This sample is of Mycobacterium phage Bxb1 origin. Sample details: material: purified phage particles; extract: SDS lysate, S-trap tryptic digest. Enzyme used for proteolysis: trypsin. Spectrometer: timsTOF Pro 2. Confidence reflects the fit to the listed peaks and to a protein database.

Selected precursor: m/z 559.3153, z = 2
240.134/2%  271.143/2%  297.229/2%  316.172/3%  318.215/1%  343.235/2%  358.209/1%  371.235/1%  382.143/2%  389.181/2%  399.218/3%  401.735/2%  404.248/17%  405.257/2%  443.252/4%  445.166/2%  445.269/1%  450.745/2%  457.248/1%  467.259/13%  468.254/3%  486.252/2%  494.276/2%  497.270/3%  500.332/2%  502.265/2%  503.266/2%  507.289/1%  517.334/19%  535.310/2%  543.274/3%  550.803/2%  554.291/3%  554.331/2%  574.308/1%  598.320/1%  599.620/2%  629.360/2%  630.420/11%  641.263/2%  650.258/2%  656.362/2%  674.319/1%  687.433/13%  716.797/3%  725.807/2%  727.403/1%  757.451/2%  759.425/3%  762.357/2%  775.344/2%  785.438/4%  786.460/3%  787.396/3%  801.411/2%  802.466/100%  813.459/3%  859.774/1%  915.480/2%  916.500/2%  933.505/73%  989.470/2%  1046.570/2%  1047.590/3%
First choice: ALMDGLLSGIK [99%]
Mods: none
Matched intensity: 71%
Order taken from the database: A1-L2, G9-K11
Ions assigned: 404.248 (y(4)), 517.334 (y(5)), 630.420 (y(6)), 687.433 (y(7)), 802.466 (y(8)), 401.735 (y(8)²⁺), 933.505 (y(9)), 467.259 (y(9)²⁺), 316.172 (b(3)), 801.411 (b(8)), 785.438 (y(8)-NH3), 915.480 (y(9)-H2O), 550.803 (p-NH3²⁺)